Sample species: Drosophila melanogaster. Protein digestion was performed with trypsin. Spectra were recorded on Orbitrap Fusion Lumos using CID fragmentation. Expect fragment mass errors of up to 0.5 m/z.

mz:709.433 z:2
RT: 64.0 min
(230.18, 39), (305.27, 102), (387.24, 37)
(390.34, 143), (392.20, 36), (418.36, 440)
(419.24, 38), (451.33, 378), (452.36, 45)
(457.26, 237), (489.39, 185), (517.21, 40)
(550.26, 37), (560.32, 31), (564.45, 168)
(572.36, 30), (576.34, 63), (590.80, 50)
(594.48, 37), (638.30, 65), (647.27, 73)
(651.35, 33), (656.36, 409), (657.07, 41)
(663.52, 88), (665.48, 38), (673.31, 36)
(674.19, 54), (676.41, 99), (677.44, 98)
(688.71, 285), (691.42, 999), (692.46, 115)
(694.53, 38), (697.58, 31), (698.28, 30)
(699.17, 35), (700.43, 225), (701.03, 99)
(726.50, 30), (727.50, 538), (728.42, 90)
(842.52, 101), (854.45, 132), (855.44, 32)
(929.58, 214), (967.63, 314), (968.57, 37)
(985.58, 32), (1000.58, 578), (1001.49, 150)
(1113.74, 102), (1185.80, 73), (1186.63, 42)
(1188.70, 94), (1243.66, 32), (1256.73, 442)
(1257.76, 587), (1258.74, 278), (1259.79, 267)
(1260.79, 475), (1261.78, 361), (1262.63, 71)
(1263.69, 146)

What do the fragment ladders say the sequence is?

Neutral precursor mass: 1416.851 Da, from m/z 709.433 at charge 2+.

Stepping through the y ions from the C-terminus, beginning from water plus a proton (19.018):
y1 451.33: +432.31 = K(+304.21)
y2 564.45: +113.12 = L/I
y3 727.50: +163.05 = Y
y4 842.52: +115.02 = D
y5 929.58: +87.06 = S
y6 1000.58: +71.00 = A
Remainder from the last y ion to MH+: 417.28 = L/I with the terminal +304.21

From the N-terminus, the b series, with one proton (1.007) as its origin:
b1 418.36: +417.35 = L/I with the terminal +304.21
b2 489.39: +71.03 = A
b3 576.34: +86.95 = S
b4 691.42: +115.08 = D
b5 854.45: +163.03 = Y
b6 967.63: +113.18 = L/I
Taking water and the last b ion from MH+ leaves 432.22 = K(+304.21)

For the matched peptide, [TMTpro]-IASDYLK[TMTpro], the calculated mass is 1416.847 Da. The steps do not tell L from I, so the letters chosen there are not shown by the ladders.

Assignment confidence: very strong, 99%
Peak assignments: y1+ 451.33, y2+ 564.45, y3+ 727.50, y4+ 842.52, y5+ 929.58, y6+ 1000.58, b1+ 418.36, b2+ 489.39, b3+ 576.34, b4+ 691.42, b5+ 854.45, b6+ 967.63, a1+ 390.34, p-H2O++ 700.43, b1+ M+1 419.24, y1+ M+1 452.36, b4+ M+1 692.46, y3+ M+1 728.42, b5+ M+1 855.44, b6+ M+1 968.57, y6+ M+1 1001.49